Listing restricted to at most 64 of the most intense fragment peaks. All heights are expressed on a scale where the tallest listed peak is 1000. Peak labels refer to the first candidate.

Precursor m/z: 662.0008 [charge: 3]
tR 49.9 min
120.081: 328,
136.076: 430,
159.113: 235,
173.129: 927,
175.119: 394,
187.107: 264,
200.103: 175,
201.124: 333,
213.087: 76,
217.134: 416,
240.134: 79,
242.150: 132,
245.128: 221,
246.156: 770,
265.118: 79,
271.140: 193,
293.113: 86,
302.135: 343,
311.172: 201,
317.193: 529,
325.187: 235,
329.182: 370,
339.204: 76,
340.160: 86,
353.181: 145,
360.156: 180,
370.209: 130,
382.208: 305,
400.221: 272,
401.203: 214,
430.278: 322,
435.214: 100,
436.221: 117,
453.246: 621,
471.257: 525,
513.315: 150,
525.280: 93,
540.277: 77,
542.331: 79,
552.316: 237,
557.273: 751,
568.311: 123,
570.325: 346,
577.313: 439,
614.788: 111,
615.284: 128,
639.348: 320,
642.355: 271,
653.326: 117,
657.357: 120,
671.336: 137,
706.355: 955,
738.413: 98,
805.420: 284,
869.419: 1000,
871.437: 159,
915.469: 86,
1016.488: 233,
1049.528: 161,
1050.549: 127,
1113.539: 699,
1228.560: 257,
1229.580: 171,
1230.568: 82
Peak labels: y1 at 175.119, y2 at 246.156, y3 at 317.193, y4 at 430.278, y5 at 577.313, y6 at 706.355, y7 at 869.419, y7²⁺ at 435.214, y8 at 1016.488, y9 at 1113.539, y9²⁺ at 557.273, y10 at 1228.560, y10²⁺ at 614.788, b2 at 201.124, b3 at 329.182, b4 at 400.221, b5 at 471.257, b6 at 570.325, b7 at 657.357, y5-CH4SO at 513.315, y6-CH4SO at 642.355, y7-CH4SO at 805.420, b3-H2O at 311.172, b4-H2O at 382.208, b5-H2O at 453.246, b6-H2O at 552.316, b7-H2O at 639.348, b8-H2O at 738.413, a2 at 173.129, a6 at 542.331, int(VS-CO) at 159.113, int(VS) at 187.107, int(QA) at 200.103, int(DP) at 213.087, int(PF-CO) at 217.134, int(IQ) at 242.150, int(PF) at 245.128, int(YE-CO) at 265.118, int(QAA) at 271.140, int(YE) at 293.113, int(SVD) at 302.135, int(DPF) at 360.156, int(QAAV) at 370.209, int(VSVD) at 401.203, Imm-F at 120.081, Imm-Y at 136.076, y10²⁺+i at 615.284
Top candidate: SIQAAVSVDPFYEM[Oxidation]LAAR - almost certain, 99%
Molecular formula: C88H138N22O28S; Error: +1.7 ppm; Share of listed intensity explained: 88%; Bonds covered: 16 of 17; Protein match: Cytohesin-2 (CYTH2, Q99418); Taxon: Homo sapiens; Neutral mass: 1982.981 Da; Order not fixed by the main ion series: S1-I2

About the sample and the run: Sample origin: Homo sapiens. Digestion protease: trypsin. Fragmentation | HCD.